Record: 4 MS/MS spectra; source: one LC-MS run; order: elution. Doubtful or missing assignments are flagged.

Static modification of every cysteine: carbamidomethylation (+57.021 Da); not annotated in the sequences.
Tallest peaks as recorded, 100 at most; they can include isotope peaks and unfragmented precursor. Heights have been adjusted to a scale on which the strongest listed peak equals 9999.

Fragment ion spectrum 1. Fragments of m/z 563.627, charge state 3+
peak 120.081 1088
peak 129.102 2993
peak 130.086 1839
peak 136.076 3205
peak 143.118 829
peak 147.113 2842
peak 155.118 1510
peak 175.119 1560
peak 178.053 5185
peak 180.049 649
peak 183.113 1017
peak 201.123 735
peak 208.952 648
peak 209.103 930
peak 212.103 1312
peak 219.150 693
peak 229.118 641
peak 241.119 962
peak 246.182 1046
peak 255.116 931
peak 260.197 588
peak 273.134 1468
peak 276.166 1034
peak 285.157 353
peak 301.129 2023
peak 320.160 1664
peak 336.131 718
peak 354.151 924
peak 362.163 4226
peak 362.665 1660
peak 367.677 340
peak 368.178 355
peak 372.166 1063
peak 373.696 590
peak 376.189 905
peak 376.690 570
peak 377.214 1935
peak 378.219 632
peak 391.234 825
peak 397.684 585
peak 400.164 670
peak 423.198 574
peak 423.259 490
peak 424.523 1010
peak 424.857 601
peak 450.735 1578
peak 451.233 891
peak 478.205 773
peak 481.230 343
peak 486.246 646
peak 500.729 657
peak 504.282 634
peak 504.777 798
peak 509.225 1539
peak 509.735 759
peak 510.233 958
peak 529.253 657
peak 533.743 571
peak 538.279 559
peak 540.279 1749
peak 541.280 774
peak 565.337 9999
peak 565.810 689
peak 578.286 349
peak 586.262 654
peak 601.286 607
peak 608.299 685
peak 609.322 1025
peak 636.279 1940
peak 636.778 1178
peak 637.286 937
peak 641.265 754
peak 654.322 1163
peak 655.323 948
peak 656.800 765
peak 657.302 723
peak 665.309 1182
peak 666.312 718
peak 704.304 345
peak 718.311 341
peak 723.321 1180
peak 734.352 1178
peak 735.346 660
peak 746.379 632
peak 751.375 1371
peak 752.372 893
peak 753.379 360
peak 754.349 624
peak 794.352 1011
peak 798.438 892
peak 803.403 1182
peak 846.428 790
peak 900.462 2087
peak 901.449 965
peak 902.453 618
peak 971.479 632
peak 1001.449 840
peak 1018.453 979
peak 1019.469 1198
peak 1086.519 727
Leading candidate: unassigned
Measured neutral mass: 1687.859 Da

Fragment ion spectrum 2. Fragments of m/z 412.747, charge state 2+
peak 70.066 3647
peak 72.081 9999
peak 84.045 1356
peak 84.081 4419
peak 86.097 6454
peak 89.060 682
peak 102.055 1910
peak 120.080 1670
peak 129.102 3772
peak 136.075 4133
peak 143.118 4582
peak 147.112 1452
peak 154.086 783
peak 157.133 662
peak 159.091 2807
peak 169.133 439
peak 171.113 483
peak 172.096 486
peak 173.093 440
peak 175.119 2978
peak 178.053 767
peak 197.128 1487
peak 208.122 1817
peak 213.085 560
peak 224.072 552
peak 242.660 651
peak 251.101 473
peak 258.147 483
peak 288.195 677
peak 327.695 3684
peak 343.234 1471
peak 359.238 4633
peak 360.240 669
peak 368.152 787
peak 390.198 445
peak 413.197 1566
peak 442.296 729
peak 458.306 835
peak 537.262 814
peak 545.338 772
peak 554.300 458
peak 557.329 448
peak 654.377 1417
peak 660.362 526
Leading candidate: GIPDVPVK
Match confidence: good
Explained intensity: 57%; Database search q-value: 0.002; Measured neutral mass: 823.479 Da
Annotation: [(70.066, "imm(P)"), (72.081, "imm(V)"), (84.081, "imm(K-NH3)"), (86.097, "imm(L/I)"), (129.102, "y1-H2O"), (143.118, "a2"), (147.112, "y1"), (169.133, "internal VP-CO"), (171.113, "b2"), (197.128, "internal VP"), (213.085, "internal PD"), (327.695, "y6²⁺"), (343.234, "y3"), (442.296, "y4"), (557.329, "y5"), (654.377, "y6"), (660.362, "b7-H2O")]

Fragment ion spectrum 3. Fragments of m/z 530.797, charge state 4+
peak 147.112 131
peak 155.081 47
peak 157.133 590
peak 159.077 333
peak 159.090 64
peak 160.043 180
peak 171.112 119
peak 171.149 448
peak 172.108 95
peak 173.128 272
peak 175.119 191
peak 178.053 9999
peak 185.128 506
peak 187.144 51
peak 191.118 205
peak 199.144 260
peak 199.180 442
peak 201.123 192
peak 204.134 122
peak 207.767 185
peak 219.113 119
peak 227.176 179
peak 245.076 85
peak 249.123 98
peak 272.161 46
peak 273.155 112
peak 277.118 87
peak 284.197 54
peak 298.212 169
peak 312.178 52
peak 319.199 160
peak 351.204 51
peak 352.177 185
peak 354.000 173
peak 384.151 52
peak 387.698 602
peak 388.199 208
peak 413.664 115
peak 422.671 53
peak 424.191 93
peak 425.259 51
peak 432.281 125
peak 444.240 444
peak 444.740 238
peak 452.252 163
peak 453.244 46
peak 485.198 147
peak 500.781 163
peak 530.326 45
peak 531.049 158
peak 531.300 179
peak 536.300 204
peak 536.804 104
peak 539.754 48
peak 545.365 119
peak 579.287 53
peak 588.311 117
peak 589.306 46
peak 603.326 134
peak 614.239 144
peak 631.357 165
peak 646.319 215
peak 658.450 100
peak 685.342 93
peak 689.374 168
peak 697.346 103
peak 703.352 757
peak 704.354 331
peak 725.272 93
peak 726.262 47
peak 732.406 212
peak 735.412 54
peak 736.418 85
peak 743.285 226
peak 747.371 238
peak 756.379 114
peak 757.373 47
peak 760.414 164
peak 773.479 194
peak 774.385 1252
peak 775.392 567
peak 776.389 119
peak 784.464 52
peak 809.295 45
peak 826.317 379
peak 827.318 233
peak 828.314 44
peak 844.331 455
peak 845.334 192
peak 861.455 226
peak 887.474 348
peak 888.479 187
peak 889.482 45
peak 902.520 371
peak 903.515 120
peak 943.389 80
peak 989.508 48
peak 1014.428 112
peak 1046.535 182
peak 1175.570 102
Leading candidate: QPFPGPGLGIRIIGAVDQER
Match confidence: fair
Measured neutral mass: 2119.159 Da
Annotation: [(175.119, "y1"), (387.698, "y7²⁺"), (388.199, "y7²⁺+i"), (444.240, "y8²⁺"), (444.740, "y8²⁺+i"), (500.781, "y9²⁺"), (646.319, "y5"), (756.379, "y7-H2O"), (757.373, "y7-NH3"), (774.385, "y7"), (775.392, "y7+i"), (776.389, "y7+2i"), (887.474, "y8"), (888.479, "y8+i"), (889.482, "y8+2i")]

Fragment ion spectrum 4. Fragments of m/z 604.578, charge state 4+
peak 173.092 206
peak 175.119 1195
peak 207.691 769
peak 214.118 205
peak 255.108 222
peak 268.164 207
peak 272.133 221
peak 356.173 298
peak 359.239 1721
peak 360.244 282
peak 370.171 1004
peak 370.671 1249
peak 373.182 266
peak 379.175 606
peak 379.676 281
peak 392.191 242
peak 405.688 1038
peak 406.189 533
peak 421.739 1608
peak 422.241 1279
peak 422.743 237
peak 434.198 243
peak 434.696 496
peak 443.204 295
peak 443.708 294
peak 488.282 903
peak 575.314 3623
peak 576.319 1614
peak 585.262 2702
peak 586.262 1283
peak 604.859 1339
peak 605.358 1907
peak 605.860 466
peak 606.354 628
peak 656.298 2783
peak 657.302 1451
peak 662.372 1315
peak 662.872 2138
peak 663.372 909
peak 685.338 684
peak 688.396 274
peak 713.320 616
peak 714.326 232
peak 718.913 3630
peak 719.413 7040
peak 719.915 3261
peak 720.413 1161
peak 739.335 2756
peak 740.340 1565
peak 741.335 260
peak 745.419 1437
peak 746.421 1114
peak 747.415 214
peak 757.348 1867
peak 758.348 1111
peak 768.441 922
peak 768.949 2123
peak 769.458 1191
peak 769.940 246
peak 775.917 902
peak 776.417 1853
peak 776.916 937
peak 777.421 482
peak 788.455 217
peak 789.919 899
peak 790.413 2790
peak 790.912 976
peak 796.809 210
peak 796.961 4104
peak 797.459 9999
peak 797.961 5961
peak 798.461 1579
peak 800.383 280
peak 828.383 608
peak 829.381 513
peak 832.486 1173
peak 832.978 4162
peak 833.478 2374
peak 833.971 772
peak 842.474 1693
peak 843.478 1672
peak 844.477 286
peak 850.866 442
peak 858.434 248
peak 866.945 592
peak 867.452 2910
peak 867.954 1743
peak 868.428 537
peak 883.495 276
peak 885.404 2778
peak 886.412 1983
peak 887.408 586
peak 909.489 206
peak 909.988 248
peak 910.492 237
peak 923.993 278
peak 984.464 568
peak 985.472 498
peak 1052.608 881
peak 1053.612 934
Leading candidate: unassigned
Measured neutral mass: 2414.283 Da

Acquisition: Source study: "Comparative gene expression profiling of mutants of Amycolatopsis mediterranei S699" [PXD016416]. Sample source (organism): Amycolatopsis mediterranei S699. Recorded for this sample: material: cells. The proteins underwent trypsin digestion. Acquisition was done on Q Exactive.